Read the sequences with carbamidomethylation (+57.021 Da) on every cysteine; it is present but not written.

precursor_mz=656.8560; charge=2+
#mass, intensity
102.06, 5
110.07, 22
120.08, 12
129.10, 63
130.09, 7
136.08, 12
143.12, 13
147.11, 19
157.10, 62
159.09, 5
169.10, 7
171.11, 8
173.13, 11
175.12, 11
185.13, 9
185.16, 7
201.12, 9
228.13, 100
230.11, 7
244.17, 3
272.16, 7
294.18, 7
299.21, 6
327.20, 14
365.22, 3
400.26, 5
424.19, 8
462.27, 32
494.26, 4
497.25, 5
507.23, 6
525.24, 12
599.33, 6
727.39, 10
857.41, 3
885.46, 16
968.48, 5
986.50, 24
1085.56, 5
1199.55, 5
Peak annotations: y1 = 147.11, y2 = 294.18, y3 = 365.22, y4 = 462.27, y5 = 599.33, y7 = 727.39, y9 = 885.46, y10 = 986.50, y11 = 1085.56, b1 = 157.10, b2 = 228.13, b3 = 327.20, y1-NH3 = 130.09, a1 = 129.10, a3 = 299.21, int. AV-CO = 143.12, int. PA = 169.10, int. AV = 171.11, int. VT-CO = 173.13, int. VT = 201.12, int. TGA = 230.11, int. AVT = 272.16, imm H = 110.07, imm F = 120.08
Sequences that fit: {"[Carbamyl]-IAVTGTGAHPAFK": 0.99}
Molecular formula: C59H93N17O17; Mass error: +3.0 ppm; Matched intensity: 81%

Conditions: Sample organism: Homo sapiens. Sample details: material: lung tissue; clinical group: lung squamous cell carcinoma tumor; method: label-free LC-MS/MS, Q Exactive, basic reversed-phase fractionation; fraction: bRPLC fraction 07. Peptides were produced with trypsin as the protease. Peptides were fragmented with HCD.